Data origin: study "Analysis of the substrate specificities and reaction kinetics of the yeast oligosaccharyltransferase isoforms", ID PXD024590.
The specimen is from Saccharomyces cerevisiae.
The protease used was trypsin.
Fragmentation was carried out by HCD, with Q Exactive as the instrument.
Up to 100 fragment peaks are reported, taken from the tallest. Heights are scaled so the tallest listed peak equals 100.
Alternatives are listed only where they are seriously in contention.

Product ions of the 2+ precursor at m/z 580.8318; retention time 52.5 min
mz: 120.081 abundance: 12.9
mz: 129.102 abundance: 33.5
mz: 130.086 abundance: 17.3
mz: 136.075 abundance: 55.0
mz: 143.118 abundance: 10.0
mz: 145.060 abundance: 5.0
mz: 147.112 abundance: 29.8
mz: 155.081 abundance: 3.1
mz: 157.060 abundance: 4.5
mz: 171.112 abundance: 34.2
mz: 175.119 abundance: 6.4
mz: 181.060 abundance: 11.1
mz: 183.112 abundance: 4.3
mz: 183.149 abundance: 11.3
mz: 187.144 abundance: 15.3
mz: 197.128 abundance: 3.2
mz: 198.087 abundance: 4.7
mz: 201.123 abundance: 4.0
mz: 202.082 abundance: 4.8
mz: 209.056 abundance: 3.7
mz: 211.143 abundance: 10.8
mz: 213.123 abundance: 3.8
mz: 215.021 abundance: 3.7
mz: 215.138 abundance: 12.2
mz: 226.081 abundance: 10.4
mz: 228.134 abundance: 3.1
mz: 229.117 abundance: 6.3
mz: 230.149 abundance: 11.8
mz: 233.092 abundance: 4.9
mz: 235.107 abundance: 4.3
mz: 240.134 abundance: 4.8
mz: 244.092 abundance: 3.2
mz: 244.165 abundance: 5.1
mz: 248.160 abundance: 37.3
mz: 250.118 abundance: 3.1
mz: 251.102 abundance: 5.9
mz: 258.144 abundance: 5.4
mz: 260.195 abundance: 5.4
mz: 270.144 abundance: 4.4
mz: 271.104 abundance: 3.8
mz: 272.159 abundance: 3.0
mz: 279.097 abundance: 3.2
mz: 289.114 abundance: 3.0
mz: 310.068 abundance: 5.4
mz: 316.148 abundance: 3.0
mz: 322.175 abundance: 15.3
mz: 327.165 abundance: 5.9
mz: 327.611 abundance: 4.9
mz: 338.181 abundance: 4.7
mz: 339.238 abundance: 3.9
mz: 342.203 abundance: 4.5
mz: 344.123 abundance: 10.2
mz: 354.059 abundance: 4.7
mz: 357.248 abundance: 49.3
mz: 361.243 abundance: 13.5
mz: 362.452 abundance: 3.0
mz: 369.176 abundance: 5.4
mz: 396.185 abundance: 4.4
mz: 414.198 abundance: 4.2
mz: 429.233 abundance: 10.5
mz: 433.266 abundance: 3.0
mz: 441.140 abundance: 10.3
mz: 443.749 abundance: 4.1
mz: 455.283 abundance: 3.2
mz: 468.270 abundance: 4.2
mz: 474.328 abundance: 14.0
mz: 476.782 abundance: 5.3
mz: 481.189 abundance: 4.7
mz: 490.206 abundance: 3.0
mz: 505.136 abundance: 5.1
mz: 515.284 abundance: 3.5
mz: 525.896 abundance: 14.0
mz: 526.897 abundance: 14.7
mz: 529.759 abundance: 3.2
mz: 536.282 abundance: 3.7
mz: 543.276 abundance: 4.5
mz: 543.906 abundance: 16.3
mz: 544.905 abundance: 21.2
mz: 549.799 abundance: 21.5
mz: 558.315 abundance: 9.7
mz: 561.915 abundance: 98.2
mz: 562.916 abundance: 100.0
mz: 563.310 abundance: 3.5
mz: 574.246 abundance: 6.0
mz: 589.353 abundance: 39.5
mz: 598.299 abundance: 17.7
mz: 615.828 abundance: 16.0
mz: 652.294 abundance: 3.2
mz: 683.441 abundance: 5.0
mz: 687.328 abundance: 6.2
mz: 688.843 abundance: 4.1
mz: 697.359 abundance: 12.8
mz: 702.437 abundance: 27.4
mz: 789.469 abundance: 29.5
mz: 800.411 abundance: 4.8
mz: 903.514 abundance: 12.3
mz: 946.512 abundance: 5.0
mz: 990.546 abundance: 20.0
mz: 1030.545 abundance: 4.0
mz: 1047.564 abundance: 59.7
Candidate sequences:
* IGSNSIDLITK (99%)
PTMs: none; Precursor mass error: +3.6 ppm; Matched intensity: 37%; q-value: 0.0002; From protein: Protein OS-9 homolog (YOS9, Q99220); Species: Saccharomyces cerevisiae; Precursor neutral mass: 1159.649 Da; Order not fixed by the main ion series: none
Annotation: y1 = 147.112, y2 = 248.160, y3 = 361.243, y4 = 474.328, y5 = 589.353, y6 = 702.437, y7 = 789.469, y8 = 903.514, y9 = 990.546, y10 = 1047.564, b2 = 171.112, b3 = 258.144, b7 = 687.328, b8 = 800.411, y1-H2O = 129.102, y1-NH3 = 130.086, y8-NH3++ = 443.749, y10-NH3 = 1030.545, y10-H2O++ = 515.284, b3-H2O = 240.134, a2 = 143.118, a3 = 230.149, internal SNS-H2O = 271.104, internal SNS = 289.114, internal SID = 316.148, internal IDL = 342.203, internal SIDL = 429.233, internal IDLI = 455.283